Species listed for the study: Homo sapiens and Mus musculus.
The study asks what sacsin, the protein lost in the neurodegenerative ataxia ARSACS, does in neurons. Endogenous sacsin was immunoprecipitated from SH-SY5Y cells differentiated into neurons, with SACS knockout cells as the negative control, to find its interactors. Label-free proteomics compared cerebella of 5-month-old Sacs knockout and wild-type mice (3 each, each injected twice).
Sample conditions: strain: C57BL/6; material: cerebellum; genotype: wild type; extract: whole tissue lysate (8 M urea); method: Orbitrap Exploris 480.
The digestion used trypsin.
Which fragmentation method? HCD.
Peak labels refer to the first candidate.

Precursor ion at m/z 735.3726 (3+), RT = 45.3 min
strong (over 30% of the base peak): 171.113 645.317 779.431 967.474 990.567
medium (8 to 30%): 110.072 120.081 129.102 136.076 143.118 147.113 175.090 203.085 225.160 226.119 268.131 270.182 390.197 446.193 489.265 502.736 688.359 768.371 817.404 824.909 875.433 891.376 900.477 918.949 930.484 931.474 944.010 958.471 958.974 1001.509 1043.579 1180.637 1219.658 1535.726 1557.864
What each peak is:
| m/z | ion |
|---|---|
| 120.081 | imm(F) |
| 129.102 | y1-H2O |
| 147.113 | y1 |
| 175.090 | a2 |
| 203.085 | b2 |
| 779.431 | y14^2+ |
| 900.477 | y17^2+ |
| 944.010 | y18^2+ |
| 990.567 | y9 |
| 1001.509 | y19^2+ |
| 1219.658 | y11 |
| 1557.864 | y14 |
Sequences that fit: {"MADSGGQPQLTQPGKLTEAFK": "very likely"}
Modified residues: none
Monoisotopic mass: 2203.0943 Da
Mass error: +0.7 ppm
Intensity explained: 28%
Cleavages seen: 7 of 20
Order taken from the database: M1-A2, G5-Q7, P8-L10, T11-Q12, P13-F20